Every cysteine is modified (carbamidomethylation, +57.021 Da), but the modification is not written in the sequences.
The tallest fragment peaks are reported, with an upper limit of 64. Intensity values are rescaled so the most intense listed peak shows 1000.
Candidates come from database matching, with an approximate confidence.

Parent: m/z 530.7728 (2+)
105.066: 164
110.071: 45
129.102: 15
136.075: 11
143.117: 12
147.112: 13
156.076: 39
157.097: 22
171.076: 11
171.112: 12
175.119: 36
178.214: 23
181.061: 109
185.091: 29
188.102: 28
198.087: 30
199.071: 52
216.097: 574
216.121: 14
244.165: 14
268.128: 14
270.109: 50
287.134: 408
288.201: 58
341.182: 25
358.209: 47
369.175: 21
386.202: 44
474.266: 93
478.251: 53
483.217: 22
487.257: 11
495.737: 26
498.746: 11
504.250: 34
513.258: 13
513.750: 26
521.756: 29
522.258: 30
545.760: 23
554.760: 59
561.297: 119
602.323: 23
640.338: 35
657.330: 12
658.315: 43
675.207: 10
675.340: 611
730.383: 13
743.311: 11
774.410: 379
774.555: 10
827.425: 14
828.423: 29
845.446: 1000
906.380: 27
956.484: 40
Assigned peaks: 175.12 [y1+] | 288.20 [y2+] | 474.27 [y4+] | 561.30 [y5+] | 675.34 [y6+] | 774.41 [y7+] | 845.45 [y8+] | 487.26 [y9++] | 216.10 [b2+] | 287.13 [b3+] | 386.20 [b4+] | 657.33 [y6-H2O+] | 658.32 [y6-NH3+] | 828.42 [y8-NH3+] | 956.48 [y9-NH3+] | 478.25 [y9-H2O++] | 198.09 [b2-H2O+] | 199.07 [b2-NH3+] | 270.11 [b3-NH3+] | 369.18 [b4-NH3+] | 483.22 [b5-NH3+] | 188.10 [a2+] | 358.21 [a4+] | 522.26 [precursor-NH3++] | 143.12 [internal-AV-CO] | 171.11 [internal-AV]
ID: SQAVNSGELR (high, 99%)
Precursor error: +0.2 ppm | Cleavages seen: 8 of 9 | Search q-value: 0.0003 | Residues the ladder does not order: G7-E8

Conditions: Sample details: run type: standard; material: synthetic tryptic peptide pool. For these measurements the instrument was Orbitrap Fusion ETD and fragmentation was done by HCD. Origin: chemical peptide synthesis.